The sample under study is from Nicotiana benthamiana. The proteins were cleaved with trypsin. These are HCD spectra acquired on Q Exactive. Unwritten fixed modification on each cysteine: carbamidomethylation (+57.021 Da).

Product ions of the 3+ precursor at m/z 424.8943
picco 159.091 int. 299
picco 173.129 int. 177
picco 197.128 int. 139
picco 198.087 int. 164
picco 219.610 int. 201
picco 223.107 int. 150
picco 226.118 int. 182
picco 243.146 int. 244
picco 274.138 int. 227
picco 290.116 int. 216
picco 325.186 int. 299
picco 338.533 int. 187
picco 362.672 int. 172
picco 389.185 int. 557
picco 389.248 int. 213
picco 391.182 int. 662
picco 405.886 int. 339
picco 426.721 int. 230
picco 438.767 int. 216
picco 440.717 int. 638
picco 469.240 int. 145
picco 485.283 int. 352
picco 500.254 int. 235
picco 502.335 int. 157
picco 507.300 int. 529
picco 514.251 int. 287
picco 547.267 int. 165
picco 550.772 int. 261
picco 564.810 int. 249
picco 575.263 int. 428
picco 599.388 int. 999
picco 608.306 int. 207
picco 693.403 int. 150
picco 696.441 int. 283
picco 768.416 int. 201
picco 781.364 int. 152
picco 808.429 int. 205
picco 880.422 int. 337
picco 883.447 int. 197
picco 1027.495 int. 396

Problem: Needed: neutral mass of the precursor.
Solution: 1271.661 Da, the result of (m/z minus 1.00728) times 3.

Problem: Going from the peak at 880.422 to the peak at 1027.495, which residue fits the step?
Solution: The gap comes to 147.073. The residue that fits is phenylalanine (F), residue mass 147.068.

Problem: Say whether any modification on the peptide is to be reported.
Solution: None.

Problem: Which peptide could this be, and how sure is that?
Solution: GSDHLRDVFVK
Estimated confidence: secure, 99%

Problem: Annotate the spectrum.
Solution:
| m/z | ion |
|---|---|
| 197.128 | y(3)²⁺ |
| 338.533 | y(8)³⁺ |
| 391.182 | b(7)²⁺ |
| 405.886 | y(10)³⁺ |
| 438.767 | y(7)²⁺ |
| 440.717 | b(8)²⁺ |
| 507.300 | y(8)²⁺ |
| 514.251 | b(9)²⁺ |
| 564.810 | y(9)²⁺ |
| 781.364 | b(7) |
| 880.422 | b(8) |
| 1027.495 | b(9) |